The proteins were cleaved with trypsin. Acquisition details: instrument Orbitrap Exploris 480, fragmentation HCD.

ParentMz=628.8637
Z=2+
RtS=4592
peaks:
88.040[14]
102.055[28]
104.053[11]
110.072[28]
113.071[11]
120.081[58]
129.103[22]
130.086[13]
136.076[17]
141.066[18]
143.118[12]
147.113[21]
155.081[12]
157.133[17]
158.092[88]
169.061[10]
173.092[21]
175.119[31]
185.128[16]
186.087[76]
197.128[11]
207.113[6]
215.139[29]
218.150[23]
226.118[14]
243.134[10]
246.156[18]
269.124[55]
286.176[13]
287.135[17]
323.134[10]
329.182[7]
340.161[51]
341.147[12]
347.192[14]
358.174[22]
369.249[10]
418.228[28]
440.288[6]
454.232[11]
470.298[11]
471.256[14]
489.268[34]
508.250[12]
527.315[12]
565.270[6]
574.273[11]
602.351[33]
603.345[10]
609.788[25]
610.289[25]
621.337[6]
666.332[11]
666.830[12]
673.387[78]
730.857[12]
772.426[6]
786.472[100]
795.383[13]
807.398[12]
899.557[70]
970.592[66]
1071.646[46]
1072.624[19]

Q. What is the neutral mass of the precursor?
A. It is 1255.713 Da, since (m/z − 1.00728) × 2 gives that value.

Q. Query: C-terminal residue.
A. The residue is lysine (K).

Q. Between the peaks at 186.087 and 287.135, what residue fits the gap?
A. The residue mass of threonine (T) is 101.048, which matches the gap of 101.048.

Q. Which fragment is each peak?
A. E immonium at 102.055, y1-H2O at 129.103, y1-NH3 at 130.086, y1 at 147.113, internal AT-H2O at 155.081, internal AL-CO at 157.133, a2 at 158.092, b2-NH3 at 169.061, internal AT at 173.092, internal AL at 185.128, b2 at 186.087, y2 at 218.150, b3-H2O at 269.124, internal TAL at 286.176, b3 at 287.135, y3-H2O at 329.182, b4-H2O at 340.161, b4-NH3 at 341.147, y3 at 347.192, b4 at 358.174, internal ALLA at 369.249, y4 at 418.228, b5-NH3 at 454.232, b5 at 471.256, y5 at 489.268, y11-H2O 2+ at 527.315, y6 at 602.351, y7 at 673.387, y8 at 786.472, y9 at 899.557, y10 at 970.592, y11 at 1071.646

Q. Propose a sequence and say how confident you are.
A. NATALLALAAEAK (confidence 0.99)

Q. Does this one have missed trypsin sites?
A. There are none.